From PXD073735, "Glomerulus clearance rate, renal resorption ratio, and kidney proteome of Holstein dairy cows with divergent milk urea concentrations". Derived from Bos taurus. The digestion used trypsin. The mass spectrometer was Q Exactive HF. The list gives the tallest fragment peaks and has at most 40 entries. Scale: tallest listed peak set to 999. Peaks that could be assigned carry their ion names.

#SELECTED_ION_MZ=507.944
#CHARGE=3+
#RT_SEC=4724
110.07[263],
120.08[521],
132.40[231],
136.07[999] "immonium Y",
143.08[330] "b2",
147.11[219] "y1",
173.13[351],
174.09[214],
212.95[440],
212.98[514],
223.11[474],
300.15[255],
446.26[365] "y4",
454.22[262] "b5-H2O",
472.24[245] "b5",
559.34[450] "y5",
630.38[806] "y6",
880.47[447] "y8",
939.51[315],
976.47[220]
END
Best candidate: AASLEAVSYAIDALK (confidence 99%)
Intensity explained: 52%
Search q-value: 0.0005
Source protein: Molybdopterin synthase catalytic subunit (MOCS2, A4FUY7)
Organism: Bos taurus
Precursor neutral mass: 1520.810 Da
Order not fixed by the main ion series: S3-E5, A6-V7, S8-Y9, D12-L14